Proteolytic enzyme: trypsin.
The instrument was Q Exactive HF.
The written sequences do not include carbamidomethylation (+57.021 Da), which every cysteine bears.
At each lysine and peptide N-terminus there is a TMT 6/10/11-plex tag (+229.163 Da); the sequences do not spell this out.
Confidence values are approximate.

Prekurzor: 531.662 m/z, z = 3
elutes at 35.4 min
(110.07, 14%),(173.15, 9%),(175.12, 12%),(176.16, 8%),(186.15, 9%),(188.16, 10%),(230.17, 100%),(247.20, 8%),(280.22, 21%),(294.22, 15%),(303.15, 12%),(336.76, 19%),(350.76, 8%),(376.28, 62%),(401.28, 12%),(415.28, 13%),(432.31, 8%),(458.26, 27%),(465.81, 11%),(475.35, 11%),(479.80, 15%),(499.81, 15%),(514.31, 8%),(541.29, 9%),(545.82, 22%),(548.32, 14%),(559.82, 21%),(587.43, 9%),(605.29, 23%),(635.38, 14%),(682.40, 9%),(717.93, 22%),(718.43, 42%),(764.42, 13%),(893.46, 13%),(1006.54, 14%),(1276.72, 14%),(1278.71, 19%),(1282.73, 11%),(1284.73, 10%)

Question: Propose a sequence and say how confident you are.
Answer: KIEECVK
Match probability: 0.99
Other contenders: nothing close

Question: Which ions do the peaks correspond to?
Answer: 230.17 = cleaved tag; 376.28 = y1; 559.82 = b5++; 294.22 = b1++; 479.80 = b4++; 635.38 = y3; 1006.54 = y6; 415.28 = b3++; 764.42 = y4; 893.46 = y5; 475.35 = y2; 587.43 = b1; 350.76 = b2++

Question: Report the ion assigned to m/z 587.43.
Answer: Identity of m/z 587.43: b1 - the first residue (K), charge 1+.